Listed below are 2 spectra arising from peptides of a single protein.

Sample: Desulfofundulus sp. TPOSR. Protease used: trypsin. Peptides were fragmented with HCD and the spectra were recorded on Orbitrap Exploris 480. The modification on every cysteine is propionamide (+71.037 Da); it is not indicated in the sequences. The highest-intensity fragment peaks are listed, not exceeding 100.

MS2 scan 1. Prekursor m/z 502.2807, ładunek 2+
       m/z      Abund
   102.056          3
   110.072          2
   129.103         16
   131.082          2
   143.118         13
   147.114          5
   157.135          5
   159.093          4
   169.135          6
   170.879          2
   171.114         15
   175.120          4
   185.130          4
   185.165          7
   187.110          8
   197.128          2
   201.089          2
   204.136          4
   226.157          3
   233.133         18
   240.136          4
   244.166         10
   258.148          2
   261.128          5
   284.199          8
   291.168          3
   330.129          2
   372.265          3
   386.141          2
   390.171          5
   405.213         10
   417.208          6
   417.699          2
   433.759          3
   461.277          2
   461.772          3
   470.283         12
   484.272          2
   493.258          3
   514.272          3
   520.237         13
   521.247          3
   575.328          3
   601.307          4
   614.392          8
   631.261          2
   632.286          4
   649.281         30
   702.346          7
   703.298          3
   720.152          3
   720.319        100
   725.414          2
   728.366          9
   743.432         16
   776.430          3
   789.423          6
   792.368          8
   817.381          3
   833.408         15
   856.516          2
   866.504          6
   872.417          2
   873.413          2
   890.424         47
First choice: M(+15.99)LEIEKPK
Probability correct: 0.99
Annotated peaks: 147.114 y1, 244.166 y2, 372.265 y3, 614.392 y5, 743.432 y6, 856.516 y7, 261.128 b2, 390.171 b3, 129.103 y1-H2O, 226.157 y2-H2O, 484.272 y4-NH3, 725.414 y6-H2O, 197.128 b2-CH4SO, 233.133 a2, 470.283 parent-CH4SO^2, 102.056 immonium E
Apparently also in the isolation window: LGIAEDNSGK, 2+, precursor 502.26. Ions: 171.114 b2, 204.136 y2, 284.199 b3, 291.168 y3, 405.213 y4, 520.237 y5, 649.281 y6, 720.319 y7, 833.408 y8, 890.424 y9

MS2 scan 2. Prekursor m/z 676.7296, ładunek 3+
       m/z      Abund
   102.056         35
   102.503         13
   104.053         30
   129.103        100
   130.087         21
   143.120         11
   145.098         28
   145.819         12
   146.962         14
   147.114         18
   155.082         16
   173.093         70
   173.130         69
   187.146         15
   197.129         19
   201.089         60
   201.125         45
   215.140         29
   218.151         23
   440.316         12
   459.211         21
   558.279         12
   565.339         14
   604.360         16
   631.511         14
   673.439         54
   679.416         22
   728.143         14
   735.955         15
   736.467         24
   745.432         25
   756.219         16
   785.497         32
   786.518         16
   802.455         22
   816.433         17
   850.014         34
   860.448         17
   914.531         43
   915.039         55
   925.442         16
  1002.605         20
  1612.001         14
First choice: SLEEVINKLSELGLSLRK
Probability correct: 0.99
Annotated peaks: 147.114 y1, 673.439 y6, 786.518 y7, 1002.605 y9, 679.416 y12^2, 735.955 y13^2, 785.497 y14^2, 850.014 y15^2, 914.531 y16^2, 201.125 b2, 459.211 b4, 558.279 b5, 129.103 y1-H2O, 130.087 y1-NH3, 173.130 a2, 102.056 immonium E, 915.039 y16^2 13C

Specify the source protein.
DNA-directed RNA polymerase subunit alpha (rpoA, A0A1M6GAI9, Desulfofundulus thermosubterraneus).

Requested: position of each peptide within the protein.
MLEIEKPK (1-8), SLEEVINKLSELGLSLRK (295-312).

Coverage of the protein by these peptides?
8% (26 of 315 residues).